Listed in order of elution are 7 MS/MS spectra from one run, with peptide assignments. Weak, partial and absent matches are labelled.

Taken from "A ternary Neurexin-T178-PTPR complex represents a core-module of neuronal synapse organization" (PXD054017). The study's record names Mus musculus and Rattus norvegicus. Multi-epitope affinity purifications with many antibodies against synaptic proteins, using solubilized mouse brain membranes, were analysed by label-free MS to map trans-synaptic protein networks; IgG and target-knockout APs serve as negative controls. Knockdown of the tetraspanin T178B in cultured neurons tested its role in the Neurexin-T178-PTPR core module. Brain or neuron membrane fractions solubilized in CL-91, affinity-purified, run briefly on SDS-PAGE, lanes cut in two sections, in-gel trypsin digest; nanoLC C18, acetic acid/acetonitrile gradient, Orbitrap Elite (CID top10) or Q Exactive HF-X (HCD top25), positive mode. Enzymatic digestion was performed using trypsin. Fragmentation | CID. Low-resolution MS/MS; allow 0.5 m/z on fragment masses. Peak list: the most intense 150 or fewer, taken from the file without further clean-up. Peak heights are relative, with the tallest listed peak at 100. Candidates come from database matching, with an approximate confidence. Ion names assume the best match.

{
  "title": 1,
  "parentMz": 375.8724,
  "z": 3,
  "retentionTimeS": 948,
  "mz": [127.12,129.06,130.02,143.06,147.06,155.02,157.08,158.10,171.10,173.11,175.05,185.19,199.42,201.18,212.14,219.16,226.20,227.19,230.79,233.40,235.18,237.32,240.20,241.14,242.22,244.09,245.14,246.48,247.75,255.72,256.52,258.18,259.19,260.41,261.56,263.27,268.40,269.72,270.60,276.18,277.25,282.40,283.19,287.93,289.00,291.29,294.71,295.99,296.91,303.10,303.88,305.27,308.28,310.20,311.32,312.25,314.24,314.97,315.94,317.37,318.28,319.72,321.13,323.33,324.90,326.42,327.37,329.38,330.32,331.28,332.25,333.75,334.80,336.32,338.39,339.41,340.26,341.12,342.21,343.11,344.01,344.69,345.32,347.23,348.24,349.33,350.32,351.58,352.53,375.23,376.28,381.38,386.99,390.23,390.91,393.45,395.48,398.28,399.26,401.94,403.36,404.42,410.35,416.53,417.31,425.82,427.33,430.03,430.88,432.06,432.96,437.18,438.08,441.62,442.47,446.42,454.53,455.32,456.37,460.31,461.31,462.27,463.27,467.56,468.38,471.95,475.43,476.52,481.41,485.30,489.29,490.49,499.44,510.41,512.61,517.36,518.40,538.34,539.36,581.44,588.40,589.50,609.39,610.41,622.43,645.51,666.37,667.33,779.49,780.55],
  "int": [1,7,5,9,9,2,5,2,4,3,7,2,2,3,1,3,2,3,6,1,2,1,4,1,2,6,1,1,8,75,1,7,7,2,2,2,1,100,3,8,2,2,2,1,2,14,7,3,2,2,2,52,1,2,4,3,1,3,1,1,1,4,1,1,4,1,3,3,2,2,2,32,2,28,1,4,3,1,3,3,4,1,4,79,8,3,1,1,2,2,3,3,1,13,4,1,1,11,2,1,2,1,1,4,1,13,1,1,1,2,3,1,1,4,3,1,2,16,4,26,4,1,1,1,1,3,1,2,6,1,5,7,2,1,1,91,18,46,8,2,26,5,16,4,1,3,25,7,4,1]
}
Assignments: 147.06 [y(1) +K]; 276.18 [y(2) +E]; 347.23 [y(3) +A]; 460.31 [y(4) +L]; 517.36 [y(5) +G]; 588.40 [y(6) +A]; 244.09 [b(2) +RS]; 398.28 [b(4) +PG]; 538.34 [b(6) +T(-18.01)G]; 269.72 [b(6)++]; 609.39 [b(7) +A]; 305.27 [b(7)++]; 666.37 [b(8) +G]; 333.75 [b(8)++]; 779.49 [b(9) +L]; 390.23 [b(9)++]; 425.82 [b(10)++ +A]; 258.18 [y(2)-H2O]; 227.19 [b(2)-NH3]; 399.26 [b(4) 13C]; 461.31 [y(4) 13C]; 518.40 [y(5) 13C]; 539.36 [b(6) 13C]; 589.50 [y(6) 13C]; 610.41 [b(7) 13C]; 667.33 [b(8) 13C]; 780.55 [b(9) 13C]
Top candidate: RSPGT(-18.01)GAGLAEK
ID confidence: strong
Chemical formula: C47H80N16O16
Calculated monoisotopic mass: 1124.5938 Da
Neutral mass: 1124.595 Da
Residues whose order the peaks leave open: R1-S2, P3-G4, T5-G6

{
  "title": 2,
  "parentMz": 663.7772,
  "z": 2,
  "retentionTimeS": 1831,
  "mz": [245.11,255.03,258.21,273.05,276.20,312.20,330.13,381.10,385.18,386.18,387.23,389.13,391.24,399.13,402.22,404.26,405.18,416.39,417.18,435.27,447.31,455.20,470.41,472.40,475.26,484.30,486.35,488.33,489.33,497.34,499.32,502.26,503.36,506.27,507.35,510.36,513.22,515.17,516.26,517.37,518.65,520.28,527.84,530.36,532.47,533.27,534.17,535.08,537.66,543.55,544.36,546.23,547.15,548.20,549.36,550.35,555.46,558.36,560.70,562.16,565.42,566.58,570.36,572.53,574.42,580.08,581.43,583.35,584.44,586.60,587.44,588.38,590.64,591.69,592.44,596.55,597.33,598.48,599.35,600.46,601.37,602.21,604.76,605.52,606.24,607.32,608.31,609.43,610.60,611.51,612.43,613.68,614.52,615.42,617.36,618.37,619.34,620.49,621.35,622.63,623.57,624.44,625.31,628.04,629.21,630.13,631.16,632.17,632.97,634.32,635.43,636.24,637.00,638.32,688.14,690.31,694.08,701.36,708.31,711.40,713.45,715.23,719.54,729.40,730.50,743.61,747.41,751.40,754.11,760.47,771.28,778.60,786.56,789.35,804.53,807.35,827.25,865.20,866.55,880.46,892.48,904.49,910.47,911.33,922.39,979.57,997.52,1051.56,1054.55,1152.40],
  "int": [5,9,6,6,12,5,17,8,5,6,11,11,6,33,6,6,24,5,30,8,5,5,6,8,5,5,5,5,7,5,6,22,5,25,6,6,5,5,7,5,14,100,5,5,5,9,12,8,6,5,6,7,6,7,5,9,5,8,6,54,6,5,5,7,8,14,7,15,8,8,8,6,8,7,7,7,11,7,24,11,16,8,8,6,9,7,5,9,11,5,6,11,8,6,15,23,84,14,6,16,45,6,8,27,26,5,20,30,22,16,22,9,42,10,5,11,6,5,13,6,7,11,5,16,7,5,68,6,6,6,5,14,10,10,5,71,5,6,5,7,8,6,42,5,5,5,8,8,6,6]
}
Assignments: 276.20 [y(2) +TR]; 405.18 [y(3) +E]; 520.28 [y(4) +D]; 619.34 [y(5) +V]; 747.41 [y(6) +Q]; 910.47 [y(7) +Y]; 997.52 [y(8) +S]; 1054.55 [y(9) +G]; 273.05 [b(2) +(+27.99)-DE]; 330.13 [b(3) +G]; 417.18 [b(4) +S]; 580.08 [b(5) +Y]; 708.31 [b(6) +Q]; 807.35 [b(7) +V]; 922.39 [b(8) +D]; 1152.40 [b(10) +ET]; 258.21 [y(2)-H2O]; 387.23 [y(3)-H2O]; 502.26 [y(4)-H2O]; 601.37 [y(5)-H2O]; 729.40 [y(6)-H2O]; 892.48 [y(7)-H2O]; 255.03 [b(2)-H2O]; 312.20 [b(3)-H2O]; 399.13 [b(4)-H2O]; 562.16 [b(5)-H2O]; 690.31 [b(6)-H2O]; 789.35 [b(7)-H2O]; 245.11 [a(2)]; 389.13 [a(4)]; 503.36 [y(4)-H2O 13C]; 602.21 [y(5)-H2O 13C]; 620.49 [y(5) 13C]; 730.50 [y(6)-H2O 13C]; 911.33 [y(7) 13C]
Top candidate: (+27.99)-DEGSYQVDETR
ID confidence: strong
Chemical formula: C53H79N15O25
Calculated monoisotopic mass: 1325.5372 Da
Neutral mass: 1325.540 Da
Residues whose order the peaks leave open: D1-E2

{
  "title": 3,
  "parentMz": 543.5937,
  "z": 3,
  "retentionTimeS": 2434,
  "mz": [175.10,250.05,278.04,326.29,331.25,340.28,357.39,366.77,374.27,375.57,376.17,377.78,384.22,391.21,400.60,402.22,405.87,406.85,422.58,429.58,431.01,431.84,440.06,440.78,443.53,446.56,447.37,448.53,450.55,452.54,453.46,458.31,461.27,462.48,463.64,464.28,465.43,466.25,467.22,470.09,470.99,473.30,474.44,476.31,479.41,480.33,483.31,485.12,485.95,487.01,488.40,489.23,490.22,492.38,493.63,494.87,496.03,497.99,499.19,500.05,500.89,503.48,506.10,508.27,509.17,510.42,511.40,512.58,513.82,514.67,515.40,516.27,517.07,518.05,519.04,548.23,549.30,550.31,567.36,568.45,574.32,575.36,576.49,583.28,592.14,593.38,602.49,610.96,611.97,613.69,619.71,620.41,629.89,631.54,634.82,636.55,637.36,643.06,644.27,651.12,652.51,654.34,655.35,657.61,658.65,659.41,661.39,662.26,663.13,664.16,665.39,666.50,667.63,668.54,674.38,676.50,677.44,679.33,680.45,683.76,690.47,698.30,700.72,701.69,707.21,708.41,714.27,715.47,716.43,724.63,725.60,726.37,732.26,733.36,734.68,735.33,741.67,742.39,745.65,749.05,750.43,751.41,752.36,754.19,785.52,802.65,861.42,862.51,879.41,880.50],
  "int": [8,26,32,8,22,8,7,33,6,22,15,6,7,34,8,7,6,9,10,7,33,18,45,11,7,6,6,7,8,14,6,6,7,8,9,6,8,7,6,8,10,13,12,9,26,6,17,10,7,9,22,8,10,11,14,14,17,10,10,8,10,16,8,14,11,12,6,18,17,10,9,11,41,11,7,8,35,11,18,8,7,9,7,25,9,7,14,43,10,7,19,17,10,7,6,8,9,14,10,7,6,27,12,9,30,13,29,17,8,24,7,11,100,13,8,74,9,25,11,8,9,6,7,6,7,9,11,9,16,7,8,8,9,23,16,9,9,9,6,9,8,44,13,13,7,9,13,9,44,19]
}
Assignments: 549.30 [y(5)]; 751.41 [y(7) +SN(+0.98)]; 879.41 [y(8) +Q]; 679.33 [b(6)]; 483.31 [b(9)++ +AQS]; 366.77 [b(7)-H2O++]; 278.04 [b(2) or y(2)]; 376.17 [y(7)++ or b(7)++]; 391.21 [y(3) or b(3)]; 440.06 [y(8)++ or b(8)++]; 610.96 [b(12)-H2O++ or y(12)-H2O++]; 619.71 [b(12)++ or y(12)++]; 676.50 [y(13)++ or b(13)++]; 550.31 [y(5) 13C]; 680.45 [b(6) 13C]; 752.36 [y(7) 13C]; 880.50 [y(8) 13C]
Top candidate: NYISNSAQSN(+0.98)GTLMK
ID confidence: strong
Chemical formula: C67H109N19O26S
Calculated monoisotopic mass: 1627.7512 Da
Neutral mass: 1627.759 Da
Residues whose order the peaks leave open: N1-S6, G11-K15

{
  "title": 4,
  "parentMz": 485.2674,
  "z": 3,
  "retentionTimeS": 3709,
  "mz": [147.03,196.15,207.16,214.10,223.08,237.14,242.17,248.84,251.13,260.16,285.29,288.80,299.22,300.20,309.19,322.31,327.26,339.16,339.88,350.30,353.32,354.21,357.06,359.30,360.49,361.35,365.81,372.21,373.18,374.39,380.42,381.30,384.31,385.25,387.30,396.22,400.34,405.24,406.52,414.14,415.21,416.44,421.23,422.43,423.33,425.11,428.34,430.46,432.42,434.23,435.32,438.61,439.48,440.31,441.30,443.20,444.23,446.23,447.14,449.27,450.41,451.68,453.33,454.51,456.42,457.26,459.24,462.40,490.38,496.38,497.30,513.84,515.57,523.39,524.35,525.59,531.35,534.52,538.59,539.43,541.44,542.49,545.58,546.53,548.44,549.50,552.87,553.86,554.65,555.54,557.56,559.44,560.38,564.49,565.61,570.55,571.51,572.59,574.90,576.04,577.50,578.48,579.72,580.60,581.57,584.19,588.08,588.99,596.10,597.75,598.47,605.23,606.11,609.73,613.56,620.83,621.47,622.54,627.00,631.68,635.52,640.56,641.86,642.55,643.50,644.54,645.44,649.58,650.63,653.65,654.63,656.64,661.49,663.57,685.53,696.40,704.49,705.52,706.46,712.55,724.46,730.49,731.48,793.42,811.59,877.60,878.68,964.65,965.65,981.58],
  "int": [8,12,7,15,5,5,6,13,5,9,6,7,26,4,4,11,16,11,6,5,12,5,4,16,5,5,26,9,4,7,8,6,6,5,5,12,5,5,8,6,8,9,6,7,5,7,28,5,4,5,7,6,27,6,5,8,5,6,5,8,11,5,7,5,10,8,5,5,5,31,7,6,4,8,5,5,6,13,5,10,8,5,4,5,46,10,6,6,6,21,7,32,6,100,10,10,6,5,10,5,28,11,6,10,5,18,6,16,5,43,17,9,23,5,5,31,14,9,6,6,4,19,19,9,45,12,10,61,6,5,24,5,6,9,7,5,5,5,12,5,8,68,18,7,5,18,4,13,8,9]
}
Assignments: 260.16 [y(2) +IK]; 359.30 [y(3) +V]; 496.38 [y(4) +H]; 248.84 [y(4)++]; 643.50 [y(5) +F]; 730.49 [y(6) +S]; 365.81 [y(6)++]; 877.60 [y(7) +F]; 439.48 [y(7)++]; 964.65 [y(8) +S]; 564.49 [y(9)++ +Y]; 620.83 [y(10)++ +I]; 649.58 [y(11)++ +G]; 214.10 [b(2) +(+27.99)-KG]; 327.26 [b(3) +I]; 490.38 [b(4) +Y]; 577.50 [b(5) +S]; 724.46 [b(6) +F]; 406.52 [b(7)++ +S]; 548.44 [b(9)++ +FH]; 597.75 [b(10)++ +V]; 654.63 [b(11)++ +I]; 196.15 [b(2)-H2O]; 559.44 [b(5)-H2O]; 706.46 [b(6)-H2O]; 539.43 [b(9)-H2O++]; 588.99 [b(10)-H2O++]; 299.22 [a(3)]; 322.31 [y(5)++ or y(8)+++]; 360.49 [y(3) 13C]; 497.30 [y(4) 13C]; 578.48 [b(5) 13C]; 644.54 [y(5) 13C]; 731.48 [y(6) 13C]; 878.68 [y(7) 13C]; 965.65 [y(8) 13C]
Top candidate: (+27.99)-KGIYSFSFHVIK
ID confidence: strong
Chemical formula: C71H104N16O17
Calculated monoisotopic mass: 1452.7765 Da
Neutral mass: 1452.780 Da
Residues whose order the peaks leave open: none

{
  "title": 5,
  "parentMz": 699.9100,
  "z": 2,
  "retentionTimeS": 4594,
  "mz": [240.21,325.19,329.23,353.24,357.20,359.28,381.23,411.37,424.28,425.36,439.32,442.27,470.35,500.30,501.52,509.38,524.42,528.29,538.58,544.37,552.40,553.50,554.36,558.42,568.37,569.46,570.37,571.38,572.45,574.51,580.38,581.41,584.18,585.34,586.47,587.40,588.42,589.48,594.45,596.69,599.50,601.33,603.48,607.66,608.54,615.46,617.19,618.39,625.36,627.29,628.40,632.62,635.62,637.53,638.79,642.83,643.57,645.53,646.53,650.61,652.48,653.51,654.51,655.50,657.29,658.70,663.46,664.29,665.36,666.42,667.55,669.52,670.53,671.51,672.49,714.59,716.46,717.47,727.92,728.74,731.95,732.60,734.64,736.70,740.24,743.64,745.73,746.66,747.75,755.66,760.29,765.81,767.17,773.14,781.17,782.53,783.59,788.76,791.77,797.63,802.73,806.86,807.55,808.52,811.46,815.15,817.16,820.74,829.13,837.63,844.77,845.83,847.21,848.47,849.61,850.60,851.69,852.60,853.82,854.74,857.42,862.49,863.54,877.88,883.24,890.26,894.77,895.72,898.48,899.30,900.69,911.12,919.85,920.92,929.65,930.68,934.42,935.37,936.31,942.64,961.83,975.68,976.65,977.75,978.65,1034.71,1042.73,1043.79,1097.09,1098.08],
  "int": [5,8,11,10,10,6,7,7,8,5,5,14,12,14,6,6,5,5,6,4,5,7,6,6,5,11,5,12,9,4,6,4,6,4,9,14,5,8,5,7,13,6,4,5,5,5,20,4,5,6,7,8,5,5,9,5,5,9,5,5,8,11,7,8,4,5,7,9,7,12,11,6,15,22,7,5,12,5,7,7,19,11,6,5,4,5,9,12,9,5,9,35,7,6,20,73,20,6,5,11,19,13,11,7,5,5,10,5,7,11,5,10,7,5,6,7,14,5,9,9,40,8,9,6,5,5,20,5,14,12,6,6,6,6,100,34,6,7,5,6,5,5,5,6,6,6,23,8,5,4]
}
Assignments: 359.28 [y(3) +LAR]; 586.47 [y(5) +NI]; 782.53 [y(7) +VP]; 929.65 [y(8) +F]; 1042.73 [y(9) +L]; 357.20 [b(4)]; 470.35 [b(5) +L]; 716.46 [b(7) +FV]; 568.37 [y(5)-H2O]; 666.42 [y(6)-NH3]; 329.23 [a(4)]; 442.27 [a(5)]; 717.47 [b(7) 13C]; 783.59 [y(7) 13C]; 930.68 [y(8) 13C]; 1043.79 [y(9) 13C]
Top candidate: AS(+27.99)GLLFVPNILAR
ID confidence: moderate
Alternatives: (+27.99)-ASGLLFVPNILAR (very weak)
Neutral mass: 1397.805 Da

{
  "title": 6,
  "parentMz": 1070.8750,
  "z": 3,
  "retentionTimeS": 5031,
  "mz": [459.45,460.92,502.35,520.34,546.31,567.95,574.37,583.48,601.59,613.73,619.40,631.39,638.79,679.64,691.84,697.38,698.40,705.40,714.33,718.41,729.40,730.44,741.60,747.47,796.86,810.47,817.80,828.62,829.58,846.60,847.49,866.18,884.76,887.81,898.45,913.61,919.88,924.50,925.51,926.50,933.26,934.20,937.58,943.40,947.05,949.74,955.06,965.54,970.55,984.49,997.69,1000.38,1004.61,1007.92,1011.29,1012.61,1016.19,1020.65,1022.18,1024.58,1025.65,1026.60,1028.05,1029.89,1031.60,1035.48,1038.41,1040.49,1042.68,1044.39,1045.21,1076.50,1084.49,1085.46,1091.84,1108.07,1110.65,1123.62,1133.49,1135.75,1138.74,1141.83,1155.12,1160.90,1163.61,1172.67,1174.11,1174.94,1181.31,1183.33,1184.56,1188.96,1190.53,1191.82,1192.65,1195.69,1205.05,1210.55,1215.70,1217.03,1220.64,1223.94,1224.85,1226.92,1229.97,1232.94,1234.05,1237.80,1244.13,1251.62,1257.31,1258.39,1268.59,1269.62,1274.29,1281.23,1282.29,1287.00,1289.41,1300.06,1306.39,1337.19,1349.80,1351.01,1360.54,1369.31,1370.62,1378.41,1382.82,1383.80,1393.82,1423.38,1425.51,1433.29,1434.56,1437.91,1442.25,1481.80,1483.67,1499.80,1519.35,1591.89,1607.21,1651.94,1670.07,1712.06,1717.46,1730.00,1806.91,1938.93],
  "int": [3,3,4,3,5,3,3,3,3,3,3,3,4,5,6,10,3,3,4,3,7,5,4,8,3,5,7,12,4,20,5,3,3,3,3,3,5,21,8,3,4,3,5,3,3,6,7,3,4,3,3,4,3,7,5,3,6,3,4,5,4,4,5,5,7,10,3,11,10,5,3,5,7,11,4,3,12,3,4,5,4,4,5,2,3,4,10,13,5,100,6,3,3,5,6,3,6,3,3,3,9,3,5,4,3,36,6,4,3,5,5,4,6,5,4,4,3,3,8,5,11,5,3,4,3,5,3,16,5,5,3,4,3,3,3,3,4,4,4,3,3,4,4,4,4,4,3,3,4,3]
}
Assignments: 459.45 [y(4)]; 697.38 [y(6) +C(+47.98)S]; 810.47 [y(7) +L]; 924.50 [y(8) +N]; 1110.65 [y(9) +W]; 1382.82 [y(12) +NSA]; 1481.80 [y(13) +V]; 1651.94 [y(15) +GL]; 1085.46 [y(19)++]; 1183.33 [y(21)++ +PV]; 1232.94 [y(22)++ +V]; 1306.39 [y(23)++ +F]; 1349.80 [y(24)++ +S]; 1378.41 [y(25)++ +G]; 747.47 [b(7)]; 846.60 [b(8) +V]; 1042.68 [b(10) +PV]; 1730.00 [b(16)]; 1174.11 [y(21)-H2O++]; 1174.94 [y(21)-NH3++]; 828.62 [b(8)-H2O]; 698.40 [y(6) 13C]; 847.49 [b(8) 13C]; 925.51 [y(8) 13C]; 1383.80 [y(12) 13C]
Top candidate: EVVQGSFVPVPSFWGLVNSAWNLC(+47.98)SVGKR
ID confidence: strong
Chemical formula: C146H220N38O42S
Calculated monoisotopic mass: 3209.5968 Da
Neutral mass: 3209.603 Da
Residues whose order the peaks leave open: E1-Q4, P9-V10, P11-W14, G15-L16, N18-A20, C24-S25, V26-R29

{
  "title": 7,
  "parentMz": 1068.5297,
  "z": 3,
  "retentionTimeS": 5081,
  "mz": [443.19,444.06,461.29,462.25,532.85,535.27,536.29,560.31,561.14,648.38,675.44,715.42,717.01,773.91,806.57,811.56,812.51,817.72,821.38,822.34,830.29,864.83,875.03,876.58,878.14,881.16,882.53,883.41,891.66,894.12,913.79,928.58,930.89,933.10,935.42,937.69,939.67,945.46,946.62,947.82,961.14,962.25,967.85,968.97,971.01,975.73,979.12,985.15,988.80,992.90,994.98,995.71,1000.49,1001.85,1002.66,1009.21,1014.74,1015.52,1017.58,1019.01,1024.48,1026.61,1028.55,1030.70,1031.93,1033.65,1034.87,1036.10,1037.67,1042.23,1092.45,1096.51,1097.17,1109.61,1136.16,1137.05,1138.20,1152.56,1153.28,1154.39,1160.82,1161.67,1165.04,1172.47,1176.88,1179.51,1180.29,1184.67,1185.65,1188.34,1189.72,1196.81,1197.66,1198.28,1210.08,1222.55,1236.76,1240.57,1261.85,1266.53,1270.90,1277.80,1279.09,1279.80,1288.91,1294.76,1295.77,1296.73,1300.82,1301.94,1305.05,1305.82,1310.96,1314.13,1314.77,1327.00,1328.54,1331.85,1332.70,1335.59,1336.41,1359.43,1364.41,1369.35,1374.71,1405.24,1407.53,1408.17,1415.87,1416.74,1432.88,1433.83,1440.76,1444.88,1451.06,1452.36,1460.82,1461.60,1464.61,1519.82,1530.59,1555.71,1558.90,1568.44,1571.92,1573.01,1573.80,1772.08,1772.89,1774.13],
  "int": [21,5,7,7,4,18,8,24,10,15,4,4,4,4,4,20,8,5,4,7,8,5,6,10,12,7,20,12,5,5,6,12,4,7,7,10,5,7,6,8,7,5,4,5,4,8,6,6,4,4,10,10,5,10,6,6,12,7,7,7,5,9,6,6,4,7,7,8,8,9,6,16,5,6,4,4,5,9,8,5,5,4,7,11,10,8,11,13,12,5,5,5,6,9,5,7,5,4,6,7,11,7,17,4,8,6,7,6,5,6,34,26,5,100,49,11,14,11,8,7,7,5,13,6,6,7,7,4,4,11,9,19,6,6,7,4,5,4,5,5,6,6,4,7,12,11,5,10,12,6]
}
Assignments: 535.27 [y(4)]; 648.38 [y(5) +I]; 811.56 [y(6) +Y]; 882.53 [y(7) +A]; 1184.67 [y(10) +NGM]; 1331.85 [y(11) +F]; 1432.88 [y(12) +T]; 1314.13 [y(23)++]; 675.44 [b(6)]; 876.58 [b(8) +SN]; 1571.92 [b(14)]; 1772.08 [b(16) +SL]; 1096.51 [b(20)++]; 1279.09 [b(23)++ +MAY]; 1314.77 [y(11)-NH3]; 1305.05 [y(23)-H2O++]; 560.31 [b(5)-H2O]; 1001.85 [b(18)-H2O++]; 1152.56 [b(21)-H2O++]; 536.29 [y(4) 13C]; 561.14 [b(5)-H2O 13C]; 812.51 [y(6) 13C]; 883.41 [y(7) 13C]; 1332.70 [y(11) 13C]; 1573.01 [b(14) 13C]; 1772.89 [b(16) 13C]
Top candidate: (+27.99)-YLSSVPSNFIGHLQSLTFNGMAYIDLC(+57.02)K
ID confidence: very weak
Alternatives: YLS(+27.99)SVPSNFIGHLQSLTFNGMAYIDLC(+57.02)K (very weak); YLSS(+27.99)VPSNFIGHLQSLTFNGMAYIDLC(+57.02)K (very weak)
Neutral mass: 3202.567 Da